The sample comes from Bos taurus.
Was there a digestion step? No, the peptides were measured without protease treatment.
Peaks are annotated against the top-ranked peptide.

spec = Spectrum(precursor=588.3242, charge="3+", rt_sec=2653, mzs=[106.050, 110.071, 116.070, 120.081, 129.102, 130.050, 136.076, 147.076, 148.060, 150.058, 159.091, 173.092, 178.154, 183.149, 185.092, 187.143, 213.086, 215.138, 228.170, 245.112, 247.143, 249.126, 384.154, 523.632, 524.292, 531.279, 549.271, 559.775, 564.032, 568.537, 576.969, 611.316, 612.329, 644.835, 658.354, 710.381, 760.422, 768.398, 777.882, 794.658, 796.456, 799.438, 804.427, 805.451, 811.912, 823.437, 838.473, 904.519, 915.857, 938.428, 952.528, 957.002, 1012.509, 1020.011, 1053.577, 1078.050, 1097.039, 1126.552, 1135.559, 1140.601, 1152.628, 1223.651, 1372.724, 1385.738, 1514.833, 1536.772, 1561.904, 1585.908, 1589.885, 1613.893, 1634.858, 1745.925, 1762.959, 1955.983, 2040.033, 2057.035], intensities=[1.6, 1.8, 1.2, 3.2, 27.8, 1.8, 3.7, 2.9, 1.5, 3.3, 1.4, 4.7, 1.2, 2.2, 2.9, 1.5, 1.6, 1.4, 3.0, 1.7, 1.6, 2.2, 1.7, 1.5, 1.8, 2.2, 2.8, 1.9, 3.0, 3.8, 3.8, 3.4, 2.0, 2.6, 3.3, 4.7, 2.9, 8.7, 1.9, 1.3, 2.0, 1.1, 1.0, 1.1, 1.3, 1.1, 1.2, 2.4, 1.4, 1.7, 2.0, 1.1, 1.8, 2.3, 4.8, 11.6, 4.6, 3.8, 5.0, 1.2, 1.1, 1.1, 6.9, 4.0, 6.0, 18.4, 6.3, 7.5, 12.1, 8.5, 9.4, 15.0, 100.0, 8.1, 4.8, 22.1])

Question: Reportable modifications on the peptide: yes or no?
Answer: Nope.

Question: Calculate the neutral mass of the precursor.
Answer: Applying (m/z − 1.00728) × 3 yields 1761.951 Da.

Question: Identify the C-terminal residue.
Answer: Methionine, written M.

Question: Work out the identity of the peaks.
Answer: 150.058 y1; 249.126 y2; 524.292 y4; 952.528 y8; 1053.577 y9; 1152.628 y10; 658.354 y11(2+); 1372.724 y12; 768.398 y13(2+); 1634.858 y14; 228.170 b2; 611.316 b5; 710.381 b6; 1012.509 b9; 1140.601 b10; 1514.833 b13; 1613.893 b14; 1585.908 a14; 1762.959 prec; 120.081 Imm-F; 136.076 Imm-Y

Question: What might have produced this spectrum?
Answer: KVYGYVTNSKVKFVM, probability 0.99

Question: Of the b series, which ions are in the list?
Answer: b2, b5, b6, b9, b10, b13 and b14.